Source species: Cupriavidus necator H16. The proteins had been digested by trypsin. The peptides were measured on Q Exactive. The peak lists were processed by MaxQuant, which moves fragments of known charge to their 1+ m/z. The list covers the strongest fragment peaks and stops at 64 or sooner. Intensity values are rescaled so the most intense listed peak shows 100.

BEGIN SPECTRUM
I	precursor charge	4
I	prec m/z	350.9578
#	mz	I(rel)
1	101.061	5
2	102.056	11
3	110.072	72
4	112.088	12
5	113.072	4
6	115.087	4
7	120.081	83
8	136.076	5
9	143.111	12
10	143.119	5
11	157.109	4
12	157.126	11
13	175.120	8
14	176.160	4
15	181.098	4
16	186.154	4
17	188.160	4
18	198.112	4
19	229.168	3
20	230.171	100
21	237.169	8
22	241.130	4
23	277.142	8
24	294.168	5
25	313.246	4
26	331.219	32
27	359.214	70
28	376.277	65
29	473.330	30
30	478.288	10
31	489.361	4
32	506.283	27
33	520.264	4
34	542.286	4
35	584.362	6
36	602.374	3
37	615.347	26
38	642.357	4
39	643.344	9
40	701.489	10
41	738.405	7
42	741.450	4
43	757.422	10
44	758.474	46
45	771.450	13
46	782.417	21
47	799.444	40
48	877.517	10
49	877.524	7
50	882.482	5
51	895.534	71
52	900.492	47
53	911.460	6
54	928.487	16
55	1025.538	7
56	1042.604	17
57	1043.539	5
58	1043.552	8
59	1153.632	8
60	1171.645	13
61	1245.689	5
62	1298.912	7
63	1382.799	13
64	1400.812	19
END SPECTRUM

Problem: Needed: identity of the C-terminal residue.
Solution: Lysine (K).

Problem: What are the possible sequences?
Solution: {"[+229.1629]-EFHREPK[+229.1629]": "99%"}

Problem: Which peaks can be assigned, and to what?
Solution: 102.056 imm E | 110.072 imm H | 112.088 imm R-NH3 | 120.081 imm F | 230.171 tag ion | 237.169 y2^2+ | 294.168 int. HR | 331.219 a1 | 359.214 b1 | 376.277 y1 | 473.330 y2 | 478.288 a2 | 506.283 b2 | 520.264 int. HREP | 584.362 y3-H2O | 602.374 y3 | 615.347 a3 | 643.344 b3 | 741.450 y4-NH3 | 758.474 y4 | 771.450 a4 | 782.417 b4-NH3 | 799.444 b4 | 877.524 y5-H2O | 895.534 y5 | 900.492 a5 | 911.460 b5-NH3 | 928.487 b5 | 1025.538 b6 | 1042.604 y6 | 1400.812 precursor

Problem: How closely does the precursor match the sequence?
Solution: The computed m/z is 350.9567; the error is therefore +3.1 ppm.